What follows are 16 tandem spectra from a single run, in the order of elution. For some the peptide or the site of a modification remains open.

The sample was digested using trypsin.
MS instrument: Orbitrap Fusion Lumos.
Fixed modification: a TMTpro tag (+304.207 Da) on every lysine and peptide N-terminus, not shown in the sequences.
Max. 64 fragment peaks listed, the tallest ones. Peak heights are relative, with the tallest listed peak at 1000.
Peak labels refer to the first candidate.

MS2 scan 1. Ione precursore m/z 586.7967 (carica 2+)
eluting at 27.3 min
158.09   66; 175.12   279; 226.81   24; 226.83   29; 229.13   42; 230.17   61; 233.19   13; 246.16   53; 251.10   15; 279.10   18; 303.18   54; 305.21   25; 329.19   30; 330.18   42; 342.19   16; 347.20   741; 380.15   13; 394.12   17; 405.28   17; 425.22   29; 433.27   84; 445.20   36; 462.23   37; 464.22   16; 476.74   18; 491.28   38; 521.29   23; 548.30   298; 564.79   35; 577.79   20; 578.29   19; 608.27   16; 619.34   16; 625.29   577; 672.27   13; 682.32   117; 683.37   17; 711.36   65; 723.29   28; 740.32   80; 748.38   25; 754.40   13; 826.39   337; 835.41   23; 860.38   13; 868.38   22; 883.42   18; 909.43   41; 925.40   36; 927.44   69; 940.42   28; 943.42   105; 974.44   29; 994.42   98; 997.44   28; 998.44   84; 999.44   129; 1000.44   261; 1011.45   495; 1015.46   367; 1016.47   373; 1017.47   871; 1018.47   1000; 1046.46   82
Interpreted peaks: y1-NH3 = 158.09, y1 = 175.12, y2-NH3 = 229.13, y2 = 246.16, whole tag = 305.21, y3-H2O = 329.19, y3-NH3 = 330.18, y3 = 347.20, internal-YDT = 380.15, internal-DYD = 394.12, a1 = 405.28, b1 = 433.27, y4-NH3 = 445.20, y4 = 462.23, b2 = 548.30, precursor-H2O++ = 577.79, precursor-NH3++ = 578.29, y5-NH3 = 608.27, y5 = 625.29, a3 = 683.37, b3 = 711.36, y6-NH3 = 723.29, y6 = 740.32, b4 = 826.39, b5-H2O = 909.43, b5 = 927.44
Plausible peptides:
  QDYDTAR - 0.99

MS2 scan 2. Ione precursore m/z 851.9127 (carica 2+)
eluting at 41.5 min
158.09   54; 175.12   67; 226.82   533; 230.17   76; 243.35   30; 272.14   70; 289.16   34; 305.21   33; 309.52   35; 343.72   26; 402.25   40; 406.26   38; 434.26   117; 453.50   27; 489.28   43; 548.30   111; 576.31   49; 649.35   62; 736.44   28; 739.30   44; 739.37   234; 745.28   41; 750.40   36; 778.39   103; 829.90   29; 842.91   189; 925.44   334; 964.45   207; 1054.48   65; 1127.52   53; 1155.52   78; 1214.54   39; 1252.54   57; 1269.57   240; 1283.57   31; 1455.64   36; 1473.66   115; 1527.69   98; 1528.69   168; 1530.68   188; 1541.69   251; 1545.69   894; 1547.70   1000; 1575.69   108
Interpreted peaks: y1-NH3 = 158.09, y1 = 175.12, y3-NH3 = 272.14, y3 = 289.16, whole tag = 305.21, y4 = 402.25, a1 = 406.26, b1 = 434.26, y5 = 489.28, b2 = 548.30, y6 = 576.31, b3 = 649.35, y7 = 739.37, a4 = 750.40, b4 = 778.39, precursor-H2O++ = 842.91, y9 = 925.44, b6 = 964.45, y10 = 1054.48, b7 = 1127.52, y11 = 1155.52, b8 = 1214.54, y12-NH3 = 1252.54, y12 = 1269.57, b9-H2O = 1283.57
Plausible peptides:
  ENTEGEYSSLGGR - 0.99

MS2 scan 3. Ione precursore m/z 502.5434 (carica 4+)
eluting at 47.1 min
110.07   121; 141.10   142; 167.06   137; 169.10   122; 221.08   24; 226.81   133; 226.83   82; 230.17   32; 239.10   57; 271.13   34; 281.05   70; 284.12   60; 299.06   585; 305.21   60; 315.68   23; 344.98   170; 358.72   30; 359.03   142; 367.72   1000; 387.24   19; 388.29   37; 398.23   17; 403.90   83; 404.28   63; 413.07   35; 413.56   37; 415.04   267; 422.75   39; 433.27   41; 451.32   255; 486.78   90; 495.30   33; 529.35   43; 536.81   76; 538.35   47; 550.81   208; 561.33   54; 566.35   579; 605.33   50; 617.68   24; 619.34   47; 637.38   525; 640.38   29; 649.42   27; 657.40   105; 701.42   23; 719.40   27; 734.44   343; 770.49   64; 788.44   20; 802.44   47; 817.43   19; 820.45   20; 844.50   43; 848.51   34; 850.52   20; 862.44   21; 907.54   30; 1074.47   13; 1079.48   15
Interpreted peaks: imm H = 110.07, whole tag = 305.21, b4++ = 387.24, b5++ = 422.75, b6++ = 486.78, y4 = 529.35, b7++ = 550.81, b8++ = 619.34, y5-NH3 = 640.38, y5 = 657.40, y6 = 770.49, b5 = 844.50, y7 = 907.54
Plausible peptides:
  RSPQAQQHLQQLLR - 0.90

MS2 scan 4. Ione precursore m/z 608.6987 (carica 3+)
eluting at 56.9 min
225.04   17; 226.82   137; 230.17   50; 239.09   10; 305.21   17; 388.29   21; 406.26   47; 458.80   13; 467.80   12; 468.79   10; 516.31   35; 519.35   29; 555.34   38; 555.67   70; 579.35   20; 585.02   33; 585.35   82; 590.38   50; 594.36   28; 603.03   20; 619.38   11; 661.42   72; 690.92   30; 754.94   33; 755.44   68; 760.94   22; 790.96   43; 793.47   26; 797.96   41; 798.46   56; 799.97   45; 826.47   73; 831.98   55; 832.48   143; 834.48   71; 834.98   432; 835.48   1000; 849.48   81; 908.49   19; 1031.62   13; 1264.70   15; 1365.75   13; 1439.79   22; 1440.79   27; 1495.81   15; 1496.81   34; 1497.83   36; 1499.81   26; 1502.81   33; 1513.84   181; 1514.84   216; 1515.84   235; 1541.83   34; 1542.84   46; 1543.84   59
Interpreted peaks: whole tag = 305.21, b1 = 406.26, b6++ = 458.80, b7++ = 516.31, b2 = 519.35, b3 = 590.38, precursor-NH3+++ = 603.03, b4 = 661.42, y5 = 793.47, y6 = 908.49, b7 = 1031.62
Plausible peptides:
  TLAAVRDAKEAA - 0.90

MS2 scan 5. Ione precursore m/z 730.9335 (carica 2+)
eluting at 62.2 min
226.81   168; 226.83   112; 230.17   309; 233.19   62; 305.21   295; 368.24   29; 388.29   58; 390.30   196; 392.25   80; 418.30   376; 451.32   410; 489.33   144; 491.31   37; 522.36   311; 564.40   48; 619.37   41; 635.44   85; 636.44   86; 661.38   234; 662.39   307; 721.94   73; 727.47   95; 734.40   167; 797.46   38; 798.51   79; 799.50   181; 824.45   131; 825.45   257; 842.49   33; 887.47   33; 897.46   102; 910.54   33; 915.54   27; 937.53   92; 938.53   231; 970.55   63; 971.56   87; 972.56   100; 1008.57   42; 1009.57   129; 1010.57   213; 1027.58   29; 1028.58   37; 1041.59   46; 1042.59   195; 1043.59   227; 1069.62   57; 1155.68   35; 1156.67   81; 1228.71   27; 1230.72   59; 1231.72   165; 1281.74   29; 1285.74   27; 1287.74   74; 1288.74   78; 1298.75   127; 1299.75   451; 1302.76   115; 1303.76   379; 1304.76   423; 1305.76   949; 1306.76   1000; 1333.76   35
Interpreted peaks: whole tag = 305.21, b1 = 392.25, y1 = 451.32, b2 = 491.31, y2 = 564.40, b3 = 619.37, y3 = 727.47, b4 = 734.40, y4 = 842.49, b5 = 897.46, y5 = 970.55, y6 = 1069.62
Plausible peptides:
  SVQDYLK - 0.90
Likely interfering peptide: IAGDYIAK/2 at m/z 729.94, with b2 = 489.33, y2 = 522.36, y3 = 635.44, b4 = 661.38, b5 = 824.45, b6 = 937.53, b7 = 1008.57, y7 = 1041.59

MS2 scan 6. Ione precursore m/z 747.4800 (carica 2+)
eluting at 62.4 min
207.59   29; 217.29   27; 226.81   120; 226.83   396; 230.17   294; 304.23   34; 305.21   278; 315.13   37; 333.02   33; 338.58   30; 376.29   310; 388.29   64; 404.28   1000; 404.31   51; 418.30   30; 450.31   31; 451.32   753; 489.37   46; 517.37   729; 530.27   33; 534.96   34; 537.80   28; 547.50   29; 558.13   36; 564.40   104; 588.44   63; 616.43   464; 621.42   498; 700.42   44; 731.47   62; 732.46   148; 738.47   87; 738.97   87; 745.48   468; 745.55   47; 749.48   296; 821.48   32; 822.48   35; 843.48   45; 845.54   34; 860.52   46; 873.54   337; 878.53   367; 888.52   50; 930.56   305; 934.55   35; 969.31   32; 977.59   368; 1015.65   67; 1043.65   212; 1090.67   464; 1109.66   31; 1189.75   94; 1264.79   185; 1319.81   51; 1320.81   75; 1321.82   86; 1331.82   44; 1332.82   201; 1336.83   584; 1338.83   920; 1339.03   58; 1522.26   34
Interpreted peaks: whole tag = 305.21, internal-EQG = 315.13, a1 = 376.29, b1 = 404.28, y1 = 451.32, a2 = 489.37, b2 = 517.37, y2 = 564.40, a3 = 588.44, b3 = 616.43, y3 = 621.42, y4-H2O = 731.47, y4-NH3 = 732.46, precursor-H2O++ = 738.47, precursor-NH3++ = 738.97, b4 = 745.48, y4 = 749.48, a5 = 845.54, y5-H2O = 860.52, b5 = 873.54, y5 = 878.53, b6 = 930.56, y6 = 977.59, a7 = 1015.65, b7 = 1043.65, y7 = 1090.67
Plausible peptides:
  VIVEQGIK - 0.99

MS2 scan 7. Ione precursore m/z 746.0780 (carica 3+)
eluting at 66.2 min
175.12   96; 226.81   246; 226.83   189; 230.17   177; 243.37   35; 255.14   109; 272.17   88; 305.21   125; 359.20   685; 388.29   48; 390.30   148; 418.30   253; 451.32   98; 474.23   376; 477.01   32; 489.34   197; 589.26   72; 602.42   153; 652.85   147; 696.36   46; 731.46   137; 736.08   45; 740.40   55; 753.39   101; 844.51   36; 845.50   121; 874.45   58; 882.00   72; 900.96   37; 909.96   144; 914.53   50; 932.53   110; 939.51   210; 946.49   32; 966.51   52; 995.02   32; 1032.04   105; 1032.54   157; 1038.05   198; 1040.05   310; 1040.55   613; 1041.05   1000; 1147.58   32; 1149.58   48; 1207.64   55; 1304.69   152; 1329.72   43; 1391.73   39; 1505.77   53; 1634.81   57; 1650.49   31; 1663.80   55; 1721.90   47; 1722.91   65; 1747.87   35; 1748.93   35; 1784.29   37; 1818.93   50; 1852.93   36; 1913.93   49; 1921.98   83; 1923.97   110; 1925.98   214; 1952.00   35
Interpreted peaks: y1 = 175.12, y2-NH3 = 255.14, y2 = 272.17, whole tag = 305.21, y3 = 359.20, a1 = 390.30, b1 = 418.30, y4 = 474.23, b2 = 489.34, y5 = 589.26, b3 = 602.42, y8++ = 652.85, y9++ = 696.36, b4 = 731.46, precursor-NH3+++ = 740.40, y10++ = 753.39, b5 = 845.50, y12++ = 874.45, b10++ = 882.00, y13-H2O++ = 900.96, y13++ = 909.96, b6-H2O = 914.53, b6 = 932.53, b11++ = 939.51, internal-PWKDD = 946.49, y7 = 1207.64, y8 = 1304.69, y9 = 1391.73, y10 = 1505.77, y11 = 1634.81, y13 = 1818.93
Plausible peptides:
  IALENSPWKDDSPR - 0.99

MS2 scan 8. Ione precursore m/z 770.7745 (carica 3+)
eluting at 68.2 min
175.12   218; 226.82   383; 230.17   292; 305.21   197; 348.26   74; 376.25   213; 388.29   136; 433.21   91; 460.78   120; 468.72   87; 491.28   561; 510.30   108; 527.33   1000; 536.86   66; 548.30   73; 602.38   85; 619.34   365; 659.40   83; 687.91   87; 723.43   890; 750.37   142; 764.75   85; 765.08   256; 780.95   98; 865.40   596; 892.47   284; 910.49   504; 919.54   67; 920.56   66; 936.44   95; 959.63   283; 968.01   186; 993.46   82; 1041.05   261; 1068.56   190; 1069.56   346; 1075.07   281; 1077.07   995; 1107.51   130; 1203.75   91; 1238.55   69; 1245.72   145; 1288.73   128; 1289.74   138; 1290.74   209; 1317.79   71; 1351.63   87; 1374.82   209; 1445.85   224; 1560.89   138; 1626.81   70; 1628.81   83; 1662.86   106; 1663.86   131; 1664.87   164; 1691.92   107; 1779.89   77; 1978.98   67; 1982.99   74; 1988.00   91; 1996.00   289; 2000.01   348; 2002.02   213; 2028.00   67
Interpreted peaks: y1 = 175.12, whole tag = 305.21, y6++ = 460.78, y6 = 920.56, y9 = 1245.72
Plausible peptides:
  GVSFQELPIDGNAAKR - 0.60
Likely interfering peptide: ADGAMDAGNMLKPALAR/3 at m/z 770.76, with b2 = 491.28, y5 = 527.33, b3 = 548.30, b4 = 619.34, b5 = 750.37, b6 = 865.40, b7 = 936.44, y6 = 959.63, b8 = 993.46, b9 = 1107.51, y8 = 1203.75, b10 = 1238.55, b11 = 1351.63, y10 = 1374.82, y11 = 1445.85, y12 = 1560.89, y13 = 1691.92

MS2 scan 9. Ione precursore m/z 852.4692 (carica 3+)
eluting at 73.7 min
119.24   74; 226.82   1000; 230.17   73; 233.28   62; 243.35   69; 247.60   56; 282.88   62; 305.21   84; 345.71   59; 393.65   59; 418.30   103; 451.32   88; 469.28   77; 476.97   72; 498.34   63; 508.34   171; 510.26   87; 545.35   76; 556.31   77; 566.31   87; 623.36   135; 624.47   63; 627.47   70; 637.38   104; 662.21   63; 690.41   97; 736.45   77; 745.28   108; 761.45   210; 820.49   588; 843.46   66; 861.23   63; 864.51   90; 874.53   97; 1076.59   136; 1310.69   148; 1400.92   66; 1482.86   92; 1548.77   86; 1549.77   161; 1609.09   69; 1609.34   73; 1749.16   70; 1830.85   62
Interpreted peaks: whole tag = 305.21, b1 = 418.30, y1 = 451.32, y2 = 508.34, internal-PNGLQ = 510.26, y8-NH3++ = 566.31, y9++ = 623.36, y3 = 637.38, b4 = 690.41, y4 = 736.45, b5 = 761.45, y5 = 864.51, b6 = 874.53, b8 = 1076.59, b10 = 1310.69
Plausible peptides:
  LNSAAISDYAPNGLQVEGK - 0.99

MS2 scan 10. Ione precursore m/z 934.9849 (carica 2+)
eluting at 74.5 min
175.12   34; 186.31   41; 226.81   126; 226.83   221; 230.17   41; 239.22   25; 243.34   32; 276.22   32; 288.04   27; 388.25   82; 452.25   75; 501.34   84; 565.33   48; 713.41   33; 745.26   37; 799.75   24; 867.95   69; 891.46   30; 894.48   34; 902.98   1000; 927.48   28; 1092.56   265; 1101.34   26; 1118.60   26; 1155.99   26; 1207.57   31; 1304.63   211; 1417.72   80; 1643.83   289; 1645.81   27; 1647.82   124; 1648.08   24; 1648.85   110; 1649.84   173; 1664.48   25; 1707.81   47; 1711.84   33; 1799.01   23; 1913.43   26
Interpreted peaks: y1 = 175.12, b1 = 452.25, b2-CH4SO = 501.34, b2 = 565.33, b4-CH4SO = 713.41, b5 = 891.46, precursor-CH4SO++ = 902.98, y8 = 1092.56, b7 = 1118.60, y9 = 1207.57, y10 = 1304.63, y11 = 1417.72
Plausible peptides:
  M[+15.9949]LPDNINQWYVR - 0.99

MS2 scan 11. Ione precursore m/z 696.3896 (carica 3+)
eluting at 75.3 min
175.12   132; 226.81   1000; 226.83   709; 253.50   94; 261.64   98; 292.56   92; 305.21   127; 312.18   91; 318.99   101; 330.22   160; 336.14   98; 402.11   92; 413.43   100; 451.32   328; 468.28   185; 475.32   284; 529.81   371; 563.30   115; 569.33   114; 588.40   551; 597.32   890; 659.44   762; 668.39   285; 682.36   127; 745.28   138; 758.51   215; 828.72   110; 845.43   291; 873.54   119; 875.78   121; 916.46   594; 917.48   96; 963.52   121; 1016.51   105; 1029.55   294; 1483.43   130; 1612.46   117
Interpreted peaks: y1 = 175.12, whole tag = 305.21, y2 = 312.18, b2 = 475.32, b3 = 588.40, b4 = 659.44, y5 = 682.36, b5 = 758.51, y6 = 845.43, b6 = 873.54, y7 = 916.46, y8 = 1029.55
Plausible peptides:
  VAIAVDNALAYQEIHR - 0.99

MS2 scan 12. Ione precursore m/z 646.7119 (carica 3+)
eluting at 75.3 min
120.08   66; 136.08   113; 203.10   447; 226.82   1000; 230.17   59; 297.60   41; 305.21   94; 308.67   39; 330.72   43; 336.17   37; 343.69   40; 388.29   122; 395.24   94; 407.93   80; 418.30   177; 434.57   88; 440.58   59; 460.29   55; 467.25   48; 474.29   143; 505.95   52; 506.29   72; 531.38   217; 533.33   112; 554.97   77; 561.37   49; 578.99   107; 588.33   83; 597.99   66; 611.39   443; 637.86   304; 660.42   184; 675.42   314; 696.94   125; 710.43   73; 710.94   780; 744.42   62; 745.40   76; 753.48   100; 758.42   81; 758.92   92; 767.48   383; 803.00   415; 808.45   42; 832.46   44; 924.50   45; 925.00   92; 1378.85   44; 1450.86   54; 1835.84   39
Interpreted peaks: y2 = 203.10, whole tag = 305.21, b1 = 418.30, b2 = 531.38, b5++ = 611.39, b3 = 660.42, b6++ = 675.42, b7++ = 710.94, b8++ = 767.48, b9++ = 803.00
Plausible peptides:
  LLEEKQAIAMPS - 0.99

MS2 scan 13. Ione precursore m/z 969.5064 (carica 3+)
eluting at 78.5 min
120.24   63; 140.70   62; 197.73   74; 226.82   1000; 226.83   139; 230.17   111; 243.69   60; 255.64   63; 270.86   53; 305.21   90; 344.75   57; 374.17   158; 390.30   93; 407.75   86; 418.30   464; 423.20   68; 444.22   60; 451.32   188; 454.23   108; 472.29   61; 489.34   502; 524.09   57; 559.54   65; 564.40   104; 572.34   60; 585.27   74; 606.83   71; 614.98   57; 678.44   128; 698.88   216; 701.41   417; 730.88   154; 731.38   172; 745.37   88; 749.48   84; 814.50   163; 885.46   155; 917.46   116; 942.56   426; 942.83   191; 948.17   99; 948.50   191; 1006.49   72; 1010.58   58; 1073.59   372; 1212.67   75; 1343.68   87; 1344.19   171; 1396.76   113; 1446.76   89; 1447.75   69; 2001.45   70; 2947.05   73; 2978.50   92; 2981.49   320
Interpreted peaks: whole tag = 305.21, internal-PFE = 374.17, a1 = 390.30, b1 = 418.30, y1 = 451.32, internal-PDLQ = 454.23, b2 = 489.34, y2 = 564.40, internal-PDLQM = 585.27, y3 = 678.44, y10-CH4SO++ = 698.88, b4 = 701.41, y10++ = 730.88, y10++ isotope = 731.38, y4 = 749.48, b5 = 814.50, y13-CH4SO++ = 885.46, y13++ = 917.46, b6 = 942.56, precursor-CH4SO+++ = 948.17, precursor-CH4SO+++ isotope = 948.50, b7 = 1073.59, y8-CH4SO = 1212.67, b10 = 1446.76
Plausible peptides:
  IAPDLQMPFEPSHENM[+15.9949]ANLK - 0.99

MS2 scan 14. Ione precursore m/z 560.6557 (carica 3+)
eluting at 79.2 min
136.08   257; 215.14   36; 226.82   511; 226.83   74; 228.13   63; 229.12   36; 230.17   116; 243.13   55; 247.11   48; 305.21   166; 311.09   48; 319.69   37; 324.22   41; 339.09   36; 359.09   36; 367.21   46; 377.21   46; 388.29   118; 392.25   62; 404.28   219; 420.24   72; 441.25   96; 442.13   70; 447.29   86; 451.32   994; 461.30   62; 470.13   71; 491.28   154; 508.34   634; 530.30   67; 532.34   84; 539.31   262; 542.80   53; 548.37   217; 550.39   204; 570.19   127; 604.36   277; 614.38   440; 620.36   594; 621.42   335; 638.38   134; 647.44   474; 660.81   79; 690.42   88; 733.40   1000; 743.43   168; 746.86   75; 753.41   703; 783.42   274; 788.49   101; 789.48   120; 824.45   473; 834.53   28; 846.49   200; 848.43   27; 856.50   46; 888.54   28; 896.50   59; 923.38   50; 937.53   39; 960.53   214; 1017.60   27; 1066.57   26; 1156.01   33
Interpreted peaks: imm Y = 136.08, whole tag = 305.21, b1 = 392.25, y4-NH3++ = 420.24, y1 = 451.32, b2 = 539.31, y2 = 614.38, b3 = 638.38, y3 = 743.43, b4 = 753.41, b5 = 824.45, y4 = 856.50, b6 = 937.53, b7 = 1066.57
Plausible peptides:
  SFVDALEYK - 0.99

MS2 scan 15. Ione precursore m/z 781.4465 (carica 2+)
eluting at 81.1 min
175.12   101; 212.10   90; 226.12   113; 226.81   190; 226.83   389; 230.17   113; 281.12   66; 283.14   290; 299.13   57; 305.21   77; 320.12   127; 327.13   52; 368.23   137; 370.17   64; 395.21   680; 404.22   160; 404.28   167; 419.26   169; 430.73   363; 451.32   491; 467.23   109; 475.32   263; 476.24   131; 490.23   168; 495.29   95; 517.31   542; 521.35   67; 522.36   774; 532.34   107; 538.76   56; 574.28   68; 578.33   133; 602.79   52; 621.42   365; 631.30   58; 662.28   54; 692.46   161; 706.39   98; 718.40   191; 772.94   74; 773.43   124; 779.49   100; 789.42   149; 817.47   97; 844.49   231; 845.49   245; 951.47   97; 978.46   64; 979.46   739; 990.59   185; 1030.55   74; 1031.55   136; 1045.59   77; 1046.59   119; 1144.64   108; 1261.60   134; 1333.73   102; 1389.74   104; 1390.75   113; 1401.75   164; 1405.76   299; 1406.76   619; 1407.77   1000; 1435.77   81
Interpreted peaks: y1 = 175.12, whole tag = 305.21, b1 = 419.26, y5 = 517.31, b2 = 532.34, b4 = 718.40, b5 = 817.47, y8 = 844.49, y8 isotope = 845.49, y10 = 1030.55, b7 = 1045.59
Plausible peptides:
  NIADVLDATVAR - 0.90

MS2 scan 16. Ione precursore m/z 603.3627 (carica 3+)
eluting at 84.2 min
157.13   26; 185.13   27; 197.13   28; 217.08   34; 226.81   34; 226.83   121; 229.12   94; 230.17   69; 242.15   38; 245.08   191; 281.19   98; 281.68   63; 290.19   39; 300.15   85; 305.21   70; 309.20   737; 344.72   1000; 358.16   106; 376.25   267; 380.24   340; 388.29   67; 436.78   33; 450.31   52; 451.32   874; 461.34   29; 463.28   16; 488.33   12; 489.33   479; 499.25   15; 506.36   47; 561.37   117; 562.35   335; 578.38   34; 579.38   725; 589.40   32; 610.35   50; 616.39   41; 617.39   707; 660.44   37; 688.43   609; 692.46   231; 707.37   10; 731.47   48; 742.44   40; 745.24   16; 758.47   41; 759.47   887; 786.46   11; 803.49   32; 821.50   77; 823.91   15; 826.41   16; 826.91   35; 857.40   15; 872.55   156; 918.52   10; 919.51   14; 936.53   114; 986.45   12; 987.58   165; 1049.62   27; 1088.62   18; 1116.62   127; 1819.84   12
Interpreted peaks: internal-AL-CO = 157.13, internal-AL = 185.13, internal-DE-CO = 217.08, internal-LD = 229.12, internal-IQ = 242.15, internal-DE = 245.08, y2-NH3++ = 281.68, y2++ = 290.19, internal-ALD = 300.15, whole tag = 305.21, internal-LDE = 358.16, b1 = 376.25, y1 = 451.32, a2 = 461.34, b2 = 489.33, y2-H2O = 561.37, y2-NH3 = 562.35, y2 = 579.38, a3 = 589.40, b3 = 617.39, a4 = 660.44, b4 = 688.43, y3 = 692.46, a5 = 731.47, b5-NH3 = 742.44, b5 = 759.47, y4-H2O = 803.49, y4 = 821.50, b6 = 872.55, y5-H2O = 918.52, y5-NH3 = 919.51, y5 = 936.53, b7 = 987.58, y6 = 1049.62, a8 = 1088.62, b8 = 1116.62
Plausible peptides:
  AIQAALDELQK - 0.99